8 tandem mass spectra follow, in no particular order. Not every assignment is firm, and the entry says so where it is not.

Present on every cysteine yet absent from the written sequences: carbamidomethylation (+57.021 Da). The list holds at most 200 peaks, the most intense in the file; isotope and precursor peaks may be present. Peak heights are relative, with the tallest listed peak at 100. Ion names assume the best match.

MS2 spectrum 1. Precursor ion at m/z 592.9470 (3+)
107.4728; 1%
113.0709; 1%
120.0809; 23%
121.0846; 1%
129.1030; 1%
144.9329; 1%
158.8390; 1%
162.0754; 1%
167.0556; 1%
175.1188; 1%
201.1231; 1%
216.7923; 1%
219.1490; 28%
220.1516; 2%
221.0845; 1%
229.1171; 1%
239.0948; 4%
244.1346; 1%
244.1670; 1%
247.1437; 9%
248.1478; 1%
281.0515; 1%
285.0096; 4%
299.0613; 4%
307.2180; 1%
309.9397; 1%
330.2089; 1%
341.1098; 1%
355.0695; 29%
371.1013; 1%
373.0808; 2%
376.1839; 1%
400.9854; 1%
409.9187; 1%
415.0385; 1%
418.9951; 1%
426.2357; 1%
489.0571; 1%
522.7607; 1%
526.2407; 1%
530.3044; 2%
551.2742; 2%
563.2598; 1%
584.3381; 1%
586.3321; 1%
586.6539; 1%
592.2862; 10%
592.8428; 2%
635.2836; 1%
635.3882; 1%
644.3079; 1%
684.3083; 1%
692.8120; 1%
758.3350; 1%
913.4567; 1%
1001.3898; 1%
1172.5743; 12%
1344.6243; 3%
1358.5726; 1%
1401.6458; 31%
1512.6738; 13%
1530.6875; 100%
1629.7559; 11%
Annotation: 175.1188 is y1 +R | 530.3044 is y4 +QIN | 522.7607 is y8^2+ | 551.2742 is y9^2+ +G | 1172.5743 is y10 +A | 644.3079 is y11^2+ +D | 1344.6243 is y12 +G | 1401.6458 is y13 +G | 1530.6875 is y14 +E | 1629.7559 is y15 +V | 247.1437 is b2 +FV | 376.1839 is b3 +E | 913.4567 is y7-NH3 | 692.8120 is y13-NH3^2+ | 1512.6738 is y14-H2O | 219.1490 is a2 | 201.1231 is VE-CO internal | 229.1171 is VE internal | 120.0809 is F immonium | 121.0846 is F immonium 13C | 220.1516 is a2 13C | 248.1478 is b2 13C
Peptide call: FVEGGDAGNREDQINR
Probability correct: 99%
Mods: none
Chemical formula: C72H113N25O28
Specificity: one end was not made by the enzyme
Order not fixed by the main ion series: N9-D12, Q13-N15

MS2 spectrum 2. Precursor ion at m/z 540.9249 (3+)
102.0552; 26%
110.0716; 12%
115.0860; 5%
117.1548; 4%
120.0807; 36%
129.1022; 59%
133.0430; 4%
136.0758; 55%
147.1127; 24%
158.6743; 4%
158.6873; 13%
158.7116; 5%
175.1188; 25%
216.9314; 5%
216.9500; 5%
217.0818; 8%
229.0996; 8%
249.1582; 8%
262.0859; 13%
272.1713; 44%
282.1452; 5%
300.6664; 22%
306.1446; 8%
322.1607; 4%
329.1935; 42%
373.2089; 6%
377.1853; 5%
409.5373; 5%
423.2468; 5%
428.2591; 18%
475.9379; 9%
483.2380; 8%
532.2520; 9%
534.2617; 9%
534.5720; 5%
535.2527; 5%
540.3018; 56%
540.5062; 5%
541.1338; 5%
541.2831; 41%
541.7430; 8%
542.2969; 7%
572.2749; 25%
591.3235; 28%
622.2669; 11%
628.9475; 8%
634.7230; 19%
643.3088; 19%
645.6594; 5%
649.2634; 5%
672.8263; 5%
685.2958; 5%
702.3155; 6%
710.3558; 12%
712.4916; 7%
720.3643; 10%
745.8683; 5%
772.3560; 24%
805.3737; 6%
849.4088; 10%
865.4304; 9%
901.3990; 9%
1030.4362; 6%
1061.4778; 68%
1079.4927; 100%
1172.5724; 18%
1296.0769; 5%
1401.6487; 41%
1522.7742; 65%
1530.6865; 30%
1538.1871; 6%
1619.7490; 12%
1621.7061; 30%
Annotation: 175.1188 is y1 +R | 272.1713 is y2 +P | 329.1935 is y3 +G | 428.2591 is y4 +V | 591.3235 is y5 +Y | 720.3643 is y6 +E | 849.4088 is y7 +E | 572.2749 is b6 | 643.3088 is b7 +A | 322.1607 is b7^2+ | 772.3560 is b8 +E | 901.3990 is b9 +E | 1030.4362 is b10 +E | 535.2527 is precursor-NH3^3+ | 102.0552 is E immonium | 136.0758 is Y immonium
Peptide call: GR(+14.02)GTGEAEEEYVGPR
Probability correct: 75%
Not ruled out: GRGTGE(+14.02)AEEEYVGPR (prob. 5%); another sequence or form (prob. 20%)

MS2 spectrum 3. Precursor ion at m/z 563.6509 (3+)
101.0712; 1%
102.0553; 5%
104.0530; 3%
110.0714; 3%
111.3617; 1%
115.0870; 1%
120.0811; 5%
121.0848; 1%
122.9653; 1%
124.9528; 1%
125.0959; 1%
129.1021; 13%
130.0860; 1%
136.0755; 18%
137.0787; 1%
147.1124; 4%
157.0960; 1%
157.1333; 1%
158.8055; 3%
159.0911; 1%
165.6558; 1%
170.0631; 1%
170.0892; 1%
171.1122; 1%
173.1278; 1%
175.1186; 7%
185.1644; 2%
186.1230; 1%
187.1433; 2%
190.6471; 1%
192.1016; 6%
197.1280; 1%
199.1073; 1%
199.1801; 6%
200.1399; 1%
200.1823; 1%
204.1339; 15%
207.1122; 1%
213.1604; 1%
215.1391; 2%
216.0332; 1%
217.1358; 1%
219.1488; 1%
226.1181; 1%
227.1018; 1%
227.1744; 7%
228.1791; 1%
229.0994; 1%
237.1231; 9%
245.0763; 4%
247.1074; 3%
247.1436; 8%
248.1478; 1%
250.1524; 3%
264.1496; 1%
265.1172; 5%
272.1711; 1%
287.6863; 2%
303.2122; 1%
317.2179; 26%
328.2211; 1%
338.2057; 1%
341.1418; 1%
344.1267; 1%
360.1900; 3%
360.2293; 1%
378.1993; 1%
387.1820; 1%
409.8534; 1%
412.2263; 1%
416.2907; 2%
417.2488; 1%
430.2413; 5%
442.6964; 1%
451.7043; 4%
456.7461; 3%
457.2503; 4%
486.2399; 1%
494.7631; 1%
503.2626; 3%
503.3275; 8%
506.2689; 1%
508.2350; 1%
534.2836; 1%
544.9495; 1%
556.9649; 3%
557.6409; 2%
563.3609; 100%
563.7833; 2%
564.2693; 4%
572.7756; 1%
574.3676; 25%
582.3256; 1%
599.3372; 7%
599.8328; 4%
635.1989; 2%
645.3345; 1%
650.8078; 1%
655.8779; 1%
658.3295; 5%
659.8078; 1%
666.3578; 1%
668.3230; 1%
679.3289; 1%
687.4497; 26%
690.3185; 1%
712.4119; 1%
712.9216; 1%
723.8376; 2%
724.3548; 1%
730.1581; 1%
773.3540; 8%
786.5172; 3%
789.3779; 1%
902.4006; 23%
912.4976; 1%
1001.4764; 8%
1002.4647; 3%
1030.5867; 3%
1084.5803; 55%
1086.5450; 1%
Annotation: 175.1186 is y1 +R | 303.2122 is y2 +K | 416.2907 is y3 +L | 503.3275 is y4 +S | 574.3676 is y5 +A | 287.6863 is y5^2+ | 687.4497 is y6 +L | 786.5172 is y7 +V | 1030.5867 is y9 +DE | 430.2413 is b4 | 264.1496 is b5^2+ +P | 658.3295 is b6 +M | 773.3540 is b7 +D | 387.1820 is b7^2+ | 902.4006 is b8 +E | 451.7043 is b8^2+ | 1001.4764 is b9 +V | 200.1399 is y3-NH3^2+ | 120.0811 is b2-NH3^2+ | 412.2263 is b4-H2O | 207.1122 is b4-NH3^2+ | 442.6964 is b8-H2O^2+ | 344.1267 is PMD internal | 102.0553 is E immonium | 104.0530 is M immonium
Peptide call: RVSSPMDEVLASLKR picked at isotope +1
Probability correct: 90%
Mods: none
Chemical formula: C71H126N22O23S
Order not fixed by the main ion series: R1-S4

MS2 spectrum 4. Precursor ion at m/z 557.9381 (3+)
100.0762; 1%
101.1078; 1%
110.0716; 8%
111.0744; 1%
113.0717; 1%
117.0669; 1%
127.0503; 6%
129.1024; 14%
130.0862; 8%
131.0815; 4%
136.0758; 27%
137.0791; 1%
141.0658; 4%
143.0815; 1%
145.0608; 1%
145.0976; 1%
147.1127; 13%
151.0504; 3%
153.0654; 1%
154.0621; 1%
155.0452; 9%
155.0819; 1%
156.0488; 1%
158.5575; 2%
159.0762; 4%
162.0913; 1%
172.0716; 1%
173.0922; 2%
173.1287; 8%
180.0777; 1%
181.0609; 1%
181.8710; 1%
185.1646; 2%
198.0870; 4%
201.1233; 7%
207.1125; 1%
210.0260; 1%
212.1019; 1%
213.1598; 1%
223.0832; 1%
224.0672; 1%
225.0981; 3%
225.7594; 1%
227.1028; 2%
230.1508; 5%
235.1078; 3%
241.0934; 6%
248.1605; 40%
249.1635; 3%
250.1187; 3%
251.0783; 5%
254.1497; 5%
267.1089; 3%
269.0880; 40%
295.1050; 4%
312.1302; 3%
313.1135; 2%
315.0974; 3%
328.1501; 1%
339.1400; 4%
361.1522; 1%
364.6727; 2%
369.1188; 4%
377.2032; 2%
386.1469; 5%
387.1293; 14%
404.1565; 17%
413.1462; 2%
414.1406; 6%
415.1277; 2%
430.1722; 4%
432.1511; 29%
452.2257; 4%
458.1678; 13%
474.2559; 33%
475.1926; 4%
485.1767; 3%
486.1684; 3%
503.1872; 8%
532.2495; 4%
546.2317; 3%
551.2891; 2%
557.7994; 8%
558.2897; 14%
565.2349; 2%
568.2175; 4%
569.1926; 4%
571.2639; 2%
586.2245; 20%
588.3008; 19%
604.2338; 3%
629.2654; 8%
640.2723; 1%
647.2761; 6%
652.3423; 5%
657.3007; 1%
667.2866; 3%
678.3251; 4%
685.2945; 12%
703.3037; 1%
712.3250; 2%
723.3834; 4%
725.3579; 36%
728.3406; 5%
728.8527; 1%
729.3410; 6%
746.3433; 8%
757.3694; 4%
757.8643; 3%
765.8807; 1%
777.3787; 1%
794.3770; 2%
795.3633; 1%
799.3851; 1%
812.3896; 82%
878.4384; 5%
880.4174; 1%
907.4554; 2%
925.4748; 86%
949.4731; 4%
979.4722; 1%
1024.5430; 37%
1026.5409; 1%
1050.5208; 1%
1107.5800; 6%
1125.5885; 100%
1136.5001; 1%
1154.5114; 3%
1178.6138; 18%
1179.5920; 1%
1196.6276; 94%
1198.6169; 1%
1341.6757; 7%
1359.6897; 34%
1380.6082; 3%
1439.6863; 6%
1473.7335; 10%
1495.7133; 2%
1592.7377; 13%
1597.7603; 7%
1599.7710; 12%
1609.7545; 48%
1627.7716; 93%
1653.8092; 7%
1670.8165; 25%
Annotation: 147.1127 is y1 +K | 248.1605 is y2 +T | 377.2032 is y3 +E | 474.2559 is y4 +P | 588.3008 is y5 +N | 725.3579 is y6 +H | 812.3896 is y7 +S | 925.4748 is y8 +I | 1024.5430 is y9 +V | 1125.5885 is y10 +T | 1196.6276 is y11 +A | 1359.6897 is y12 +Y | 728.8527 is y13^2+ +N(-17.03) | 757.3694 is y14^2+ +G | 159.0762 is b2 +AS | 313.1135 is b4 +GN(-17.03) | 129.1024 is y1-H2O | 130.0862 is y1-NH3 | 230.1508 is y2-H2O | 794.3770 is y7-H2O | 795.3633 is y7-NH3 | 907.4554 is y8-H2O | 1107.5800 is y10-H2O | 1178.6138 is y11-H2O | 1179.5920 is y11-NH3 | 1341.6757 is y12-H2O | 1439.6863 is y13-NH3 | 1495.7133 is y14-H2O | 141.0658 is b2-H2O | 198.0870 is b3-H2O | 295.1050 is b4-H2O | 458.1678 is b5-H2O | 131.0815 is a2 | 117.0669 is SG-CO internal | 127.0503 is GN(-17.03)-CO internal | 145.0608 is SG internal | 145.0976 is AT-CO internal | 155.0452 is GN(-17.03) internal | 155.0819 is AT-H2O internal | 173.0922 is AT internal | 173.1287 is TV-CO internal | 185.1646 is VI-CO internal | 201.1233 is TV internal | 207.1125 is YA-CO internal | 212.1019 is NP internal | 213.1598 is VI internal | 225.0981 is SH internal | 227.1028 is PE internal | 235.1078 is YA internal | 328.1501 is PET internal | 339.1400 is SHN internal | 452.2257 is ISHN internal | 101.1078 is K immonium | 110.0716 is H immonium | 136.0758 is Y immonium | 111.0744 is H immonium 13C | 137.0791 is Y immonium 13C | 156.0488 is GN(-17.03) internal 13C | 249.1635 is y2 13C | 757.8643 is y14^2+ 13C
Peptide call: ASGN(-17.03)YATVISHNPETK
Probability correct: 75%
Not ruled out: another sequence or form (prob. 25%)

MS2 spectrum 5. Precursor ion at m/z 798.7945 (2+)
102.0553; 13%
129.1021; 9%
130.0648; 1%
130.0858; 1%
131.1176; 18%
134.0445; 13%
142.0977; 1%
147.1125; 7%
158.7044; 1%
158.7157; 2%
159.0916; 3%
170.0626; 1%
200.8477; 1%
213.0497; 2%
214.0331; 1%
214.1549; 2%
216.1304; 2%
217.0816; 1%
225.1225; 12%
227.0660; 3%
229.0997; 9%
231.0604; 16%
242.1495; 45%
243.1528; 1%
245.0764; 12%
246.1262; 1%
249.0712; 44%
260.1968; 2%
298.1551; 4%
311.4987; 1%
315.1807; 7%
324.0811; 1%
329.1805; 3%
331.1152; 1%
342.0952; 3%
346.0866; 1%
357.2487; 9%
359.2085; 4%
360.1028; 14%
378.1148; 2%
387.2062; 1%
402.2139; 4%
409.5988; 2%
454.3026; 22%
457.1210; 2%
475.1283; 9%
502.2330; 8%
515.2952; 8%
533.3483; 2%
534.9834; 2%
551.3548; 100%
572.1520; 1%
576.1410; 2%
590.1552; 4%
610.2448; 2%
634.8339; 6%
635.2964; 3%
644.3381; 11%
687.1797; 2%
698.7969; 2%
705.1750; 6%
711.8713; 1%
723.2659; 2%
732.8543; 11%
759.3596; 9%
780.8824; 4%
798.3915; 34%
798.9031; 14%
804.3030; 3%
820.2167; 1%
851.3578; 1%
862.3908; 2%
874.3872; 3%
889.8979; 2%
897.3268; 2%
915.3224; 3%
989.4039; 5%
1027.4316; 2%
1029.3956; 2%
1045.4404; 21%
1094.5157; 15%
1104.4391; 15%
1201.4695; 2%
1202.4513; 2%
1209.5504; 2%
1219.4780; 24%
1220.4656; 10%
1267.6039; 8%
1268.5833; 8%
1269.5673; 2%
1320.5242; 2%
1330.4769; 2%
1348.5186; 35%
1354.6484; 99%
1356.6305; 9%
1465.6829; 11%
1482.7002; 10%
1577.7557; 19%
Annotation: 134.0445 is y1 +D | 249.0712 is y2 +D | 378.1148 is y3 +E | 315.1807 is b2 +KW | 402.2139 is b3 +S | 515.2952 is b4 +L | 644.3381 is b5 +E | 759.3596 is b6 +D | 874.3872 is b7 +D | 989.4039 is b8 +D | 1104.4391 is b9 +D | 1219.4780 is b10 +D | 610.2448 is b10^2+ | 1348.5186 is b11 +E | 231.0604 is y2-H2O | 360.1028 is y3-H2O | 475.1283 is y4-H2O | 590.1552 is y5-H2O | 705.1750 is y6-H2O | 820.2167 is y7-H2O | 298.1551 is b2-NH3 | 1201.4695 is b10-H2O | 1202.4513 is b10-NH3 | 723.2659 is b12-H2O^2+ | 1320.5242 is a11 | 346.0866 is DDD internal | 102.0553 is E immonium | 159.0916 is W immonium
Peptide call: KWSLEDDDDDEDD
Probability correct: 99%
Mods: none
Chemical formula: C64H89N15O33
Specificity: one end was not made by the enzyme
Order not fixed by the main ion series: K1-W2

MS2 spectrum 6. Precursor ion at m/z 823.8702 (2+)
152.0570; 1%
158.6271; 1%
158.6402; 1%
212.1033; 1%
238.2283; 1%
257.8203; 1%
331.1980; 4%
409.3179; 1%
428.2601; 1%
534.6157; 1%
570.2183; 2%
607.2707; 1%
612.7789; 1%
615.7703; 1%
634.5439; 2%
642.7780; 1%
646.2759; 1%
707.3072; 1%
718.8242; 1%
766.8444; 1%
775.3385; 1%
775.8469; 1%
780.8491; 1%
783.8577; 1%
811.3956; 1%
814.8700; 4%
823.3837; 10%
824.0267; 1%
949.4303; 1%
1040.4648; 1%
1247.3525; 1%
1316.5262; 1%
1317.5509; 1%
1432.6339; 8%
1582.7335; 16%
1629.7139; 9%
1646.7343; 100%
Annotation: 331.1980 is y3 +PSK | 607.2707 is y5 +M(+15.99)E | 949.4303 is y8 +LND | 775.3385 is y13^2+ | 212.1033 is b2 +PN | 570.2183 is b5 +END | 811.3956 is b7 +KL | 1040.4648 is b9 +ND | 1316.5262 is b11 +M(+15.99)E | 707.3072 is b12^2+ +P | 766.8444 is y13-NH3^2+ | 814.8700 is precursor-H2O^2+ | 1646.7343 is precursor | 775.8469 is y13^2+ 13C
Peptide call: PNENDKLNDM(+15.99)EPSK
Probability correct: 60%
Not ruled out: another sequence or form (prob. 40%)

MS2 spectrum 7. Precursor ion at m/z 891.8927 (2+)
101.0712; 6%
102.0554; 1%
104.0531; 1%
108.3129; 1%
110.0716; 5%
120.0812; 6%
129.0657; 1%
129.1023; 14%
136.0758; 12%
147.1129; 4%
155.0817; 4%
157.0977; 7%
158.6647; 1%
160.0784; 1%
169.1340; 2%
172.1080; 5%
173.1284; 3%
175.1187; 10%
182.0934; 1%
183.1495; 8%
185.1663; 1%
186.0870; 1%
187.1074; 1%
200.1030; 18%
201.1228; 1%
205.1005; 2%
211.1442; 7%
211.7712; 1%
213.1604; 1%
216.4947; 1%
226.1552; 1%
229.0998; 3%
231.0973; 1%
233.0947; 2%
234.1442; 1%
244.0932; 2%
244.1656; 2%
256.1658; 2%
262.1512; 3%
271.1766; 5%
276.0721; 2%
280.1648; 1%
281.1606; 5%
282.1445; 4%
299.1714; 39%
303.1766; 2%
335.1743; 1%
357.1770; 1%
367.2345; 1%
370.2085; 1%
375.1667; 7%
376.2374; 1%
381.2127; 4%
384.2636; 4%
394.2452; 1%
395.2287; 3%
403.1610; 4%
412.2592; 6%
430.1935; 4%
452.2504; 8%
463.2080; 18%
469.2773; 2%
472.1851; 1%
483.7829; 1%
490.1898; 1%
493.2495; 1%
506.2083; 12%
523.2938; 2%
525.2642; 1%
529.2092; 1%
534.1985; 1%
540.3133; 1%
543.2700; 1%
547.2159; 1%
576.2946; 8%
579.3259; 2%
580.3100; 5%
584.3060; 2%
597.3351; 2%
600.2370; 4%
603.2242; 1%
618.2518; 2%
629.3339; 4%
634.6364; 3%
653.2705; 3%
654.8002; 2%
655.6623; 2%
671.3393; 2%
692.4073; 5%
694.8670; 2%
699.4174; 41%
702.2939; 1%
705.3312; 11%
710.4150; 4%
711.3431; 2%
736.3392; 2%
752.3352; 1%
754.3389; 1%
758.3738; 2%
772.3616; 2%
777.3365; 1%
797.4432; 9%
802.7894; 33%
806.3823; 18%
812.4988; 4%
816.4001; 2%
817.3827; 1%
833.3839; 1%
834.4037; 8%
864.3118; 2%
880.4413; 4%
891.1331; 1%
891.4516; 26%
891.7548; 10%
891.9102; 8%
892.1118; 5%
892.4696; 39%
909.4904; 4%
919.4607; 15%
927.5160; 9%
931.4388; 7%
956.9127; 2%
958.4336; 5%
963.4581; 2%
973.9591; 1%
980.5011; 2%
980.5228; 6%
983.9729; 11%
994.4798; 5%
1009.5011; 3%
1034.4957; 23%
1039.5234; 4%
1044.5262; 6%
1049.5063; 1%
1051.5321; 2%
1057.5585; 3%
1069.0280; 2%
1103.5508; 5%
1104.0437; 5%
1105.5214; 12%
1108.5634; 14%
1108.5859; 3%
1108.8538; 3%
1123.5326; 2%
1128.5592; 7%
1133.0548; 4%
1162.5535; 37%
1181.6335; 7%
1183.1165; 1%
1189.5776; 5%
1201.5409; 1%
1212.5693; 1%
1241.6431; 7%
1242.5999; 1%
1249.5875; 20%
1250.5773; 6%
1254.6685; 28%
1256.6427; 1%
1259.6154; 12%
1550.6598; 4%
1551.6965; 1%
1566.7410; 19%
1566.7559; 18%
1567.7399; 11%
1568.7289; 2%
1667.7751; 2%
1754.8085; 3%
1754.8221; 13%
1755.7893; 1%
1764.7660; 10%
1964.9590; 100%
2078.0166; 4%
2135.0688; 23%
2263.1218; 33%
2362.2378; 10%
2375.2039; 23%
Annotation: 175.1187 is y1 +R | 303.1766 is y2 +Q | 463.2080 is y3 +C | 576.2946 is y4 +I | 705.3312 is y5 +E | 806.3823 is y6 +T | 919.4607 is y7 +L | 1034.4957 is y8 +D | 1105.5214 is y9 +A | 1162.5535 is y10 +G | 1249.5875 is y11 +S | 1550.6598 is y14 +N(-17.03)GF | 233.0947 is b2 +MT | 534.1985 is b5 +N(-17.03)GF | 864.3118 is b9 | 603.2242 is b6-H2O | 205.1005 is a2 | 506.2083 is a5 | 101.0712 is Q immonium | 102.0554 is E immonium | 104.0531 is M immonium | 120.0812 is F immonium
Peptide call: MTN(-17.03)GFSGADLTEICQR
Probability correct: 70%
Not ruled out: another sequence or form (prob. 30%)

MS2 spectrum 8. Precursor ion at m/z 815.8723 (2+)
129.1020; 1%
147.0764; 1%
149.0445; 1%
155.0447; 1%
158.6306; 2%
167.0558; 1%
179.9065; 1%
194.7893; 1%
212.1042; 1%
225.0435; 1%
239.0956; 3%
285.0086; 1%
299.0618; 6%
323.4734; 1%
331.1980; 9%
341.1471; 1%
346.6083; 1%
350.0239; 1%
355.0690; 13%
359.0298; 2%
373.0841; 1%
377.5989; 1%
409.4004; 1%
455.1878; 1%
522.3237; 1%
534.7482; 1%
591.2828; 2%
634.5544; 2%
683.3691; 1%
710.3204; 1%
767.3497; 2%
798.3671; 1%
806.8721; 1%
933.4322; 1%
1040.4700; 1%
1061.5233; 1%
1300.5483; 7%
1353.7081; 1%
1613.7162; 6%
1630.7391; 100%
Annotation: 331.1980 is y3 +PSK | 591.2828 is y5 +ME | 933.4322 is y8 +LND | 1061.5233 is y9 +K | 710.3204 is y12^2+ +END | 767.3497 is y13^2+ +N | 212.1042 is b2 +PN | 341.1471 is b3 +E | 455.1878 is b4 +N | 1040.4700 is b9 | 1300.5483 is b11 +ME | 129.1020 is y1-H2O | 806.8721 is precursor-H2O^2+ | 1630.7391 is precursor
Peptide call: PNENDKLNDMEPSK
Probability correct: 90%
Mods: none
Chemical formula: C66H107N19O27S
Specificity: one end was not made by the enzyme
Order not fixed by the main ion series: L7-D9, M10-E11, P12-K14

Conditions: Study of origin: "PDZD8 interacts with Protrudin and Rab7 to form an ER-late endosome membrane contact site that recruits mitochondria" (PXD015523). Derived from Homo sapiens. For digestion, trypsin was used. The instrument in this experiment was Q Exactive Plus. Processing: isotope clusters collapsed and converted to charge 1; other peaks left as measured.